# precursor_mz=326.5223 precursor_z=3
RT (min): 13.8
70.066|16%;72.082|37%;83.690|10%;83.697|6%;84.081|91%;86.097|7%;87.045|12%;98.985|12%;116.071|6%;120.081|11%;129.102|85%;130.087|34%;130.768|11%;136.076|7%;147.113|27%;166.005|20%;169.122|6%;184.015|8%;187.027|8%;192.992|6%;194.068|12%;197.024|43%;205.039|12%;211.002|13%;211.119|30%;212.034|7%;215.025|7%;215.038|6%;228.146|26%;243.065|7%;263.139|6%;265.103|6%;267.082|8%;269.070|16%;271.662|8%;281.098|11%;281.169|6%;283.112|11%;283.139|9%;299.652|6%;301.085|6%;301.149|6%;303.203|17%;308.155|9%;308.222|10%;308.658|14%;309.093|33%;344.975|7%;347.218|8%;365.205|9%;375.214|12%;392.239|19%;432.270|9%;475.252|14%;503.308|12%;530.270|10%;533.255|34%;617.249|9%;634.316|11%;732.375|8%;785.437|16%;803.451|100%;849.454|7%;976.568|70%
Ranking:
1. ARFKGDGVK, confident
Theoretical neutral mass: 976.5454 Da
Error: -0.4 ppm
Protein's organism: Homo sapiens
Neutral mass: 976.545 Da
Annotation: V immonium at 72.082; K-NH3 immonium at 84.081; F immonium at 120.081; y1-H2O at 129.102; y1-NH3 at 130.087; y1 at 147.113; b2-NH3 at 211.119; b2 at 228.146; b5-H2O++ at 271.662; internal KGD at 301.149; y3 at 303.203; a3 at 347.218; b3 at 375.214; internal RFK at 432.270; y5 at 475.252; b4 at 503.308; b7 at 732.375

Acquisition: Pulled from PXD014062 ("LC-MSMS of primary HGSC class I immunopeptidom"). The sample analysed here came from Homo sapiens. Experimental condition: material: ovarian tumor tissue; clinical group: high-grade serous ovarian carcinoma; extract: MHC class I immunoprecipitated peptides (W6/32). The peptides under study were measured in the absence of a protease digestion step. The instrument used was Q Exactive HF.